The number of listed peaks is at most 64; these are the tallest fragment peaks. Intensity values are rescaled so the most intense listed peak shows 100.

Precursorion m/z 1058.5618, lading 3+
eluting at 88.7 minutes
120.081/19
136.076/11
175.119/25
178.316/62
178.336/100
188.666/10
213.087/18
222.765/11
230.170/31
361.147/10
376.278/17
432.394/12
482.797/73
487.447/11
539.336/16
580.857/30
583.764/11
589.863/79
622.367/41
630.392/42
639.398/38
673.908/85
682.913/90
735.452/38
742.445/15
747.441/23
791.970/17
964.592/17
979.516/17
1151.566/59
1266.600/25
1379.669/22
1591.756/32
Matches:
- [TMT6plex]-K[TMT6plex]YVDLTVSFAPDIDGDEDLPGPPVR - confident
Modifications: a TMT 6/10/11-plex tag on the N-terminus and a TMT 6/10/11-plex tag on K1
Formula: C138[13C]8H227N31[15N]2O45
Calculated mass: 3172.6698 Da
Backbone bonds with an ion: 13 of 24
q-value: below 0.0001
From protein: Ubiquitin-like modifier-activating enzyme 6 (UBA6, A0AVT1)
Taxon: Homo sapiens
Neutral mass: 3172.664 Da
Order taken from the database: K1-D4, F9-A10, P11-D12, G15-D16, E17-D18, P20-V24
Assigned peaks:
F immonium 120.081
Y immonium 136.076
y1 175.119
int(PD) 213.087
whole tag 230.170
b4^2+ 482.797
b5^2+ 539.336
b6-18^2+ 580.857
b6^2+ 589.863
y6 622.367
b7-18^2+ 630.392
b7^2+ 639.398
b8-18^2+ 673.908
b8^2+ 682.913
y7 735.452
b9-18^2+ 747.441
b10^2+ 791.970
b4 964.592
y9 979.516
y11 1151.566
y12 1266.600
y13 1379.669
y15 1591.756

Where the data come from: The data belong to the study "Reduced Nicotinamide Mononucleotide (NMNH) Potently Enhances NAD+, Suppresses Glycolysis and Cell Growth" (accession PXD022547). The sample comes from Homo sapiens. Sample conditions: material: cultured cells. Protease used: trypsin. MS instrument: Orbitrap Fusion Lumos | fragmentation: HCD.